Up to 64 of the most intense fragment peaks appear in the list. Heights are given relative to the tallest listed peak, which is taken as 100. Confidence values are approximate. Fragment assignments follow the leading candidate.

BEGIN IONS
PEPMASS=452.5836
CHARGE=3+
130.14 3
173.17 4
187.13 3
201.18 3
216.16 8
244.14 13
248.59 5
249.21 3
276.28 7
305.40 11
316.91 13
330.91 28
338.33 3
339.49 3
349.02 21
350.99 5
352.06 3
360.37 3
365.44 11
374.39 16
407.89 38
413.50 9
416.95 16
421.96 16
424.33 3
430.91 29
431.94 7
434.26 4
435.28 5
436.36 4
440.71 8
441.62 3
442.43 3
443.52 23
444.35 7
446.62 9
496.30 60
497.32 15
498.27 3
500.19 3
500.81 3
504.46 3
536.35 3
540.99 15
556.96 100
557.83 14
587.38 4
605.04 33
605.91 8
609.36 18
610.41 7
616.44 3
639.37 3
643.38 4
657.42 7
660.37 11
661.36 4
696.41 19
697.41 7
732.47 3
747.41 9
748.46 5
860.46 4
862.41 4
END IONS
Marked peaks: 130.14 -> y1-NH3; 187.13 -> b3(2+); 276.28 -> b2; 305.40 -> y5(2+); 330.91 -> b5(2+); 349.02 -> y6(2+); 365.44 -> b6-H2O(2+); 374.39 -> b6(2+); 421.96 -> b7-H2O(2+); 430.91 -> b7(2+); 446.62 -> p-H2O(3+); 496.30 -> y4; 497.32 -> y4 iso1; 504.46 -> b8(2+); 540.99 -> y9(2+); 605.04 -> y10(2+); 609.36 -> y5; 610.41 -> y5 iso1; 643.38 -> b5-NH3; 660.37 -> b5; 661.36 -> b5 iso1; 696.41 -> y6; 697.41 -> y6 iso1; 747.41 -> b6; 748.46 -> b6 iso1; 860.46 -> b7
Call: FKPTWSIFTTK
Certainty: 99%
PTMs: none
Elemental formula: C67H98N14O16
Monoisotopic mass: 1354.7285 Da
Intensity explained: 51%
Order taken from the database: T4-W5, T9-K11

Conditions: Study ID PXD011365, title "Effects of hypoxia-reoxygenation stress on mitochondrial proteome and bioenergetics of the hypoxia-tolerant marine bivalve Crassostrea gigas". Sample organism: Magallana gigas. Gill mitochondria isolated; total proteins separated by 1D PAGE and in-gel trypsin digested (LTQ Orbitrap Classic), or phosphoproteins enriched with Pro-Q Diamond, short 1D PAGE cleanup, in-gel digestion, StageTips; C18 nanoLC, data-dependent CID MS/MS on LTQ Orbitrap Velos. Digestion protease: trypsin. Fragment masses are of low resolution, good to about 0.5 m/z.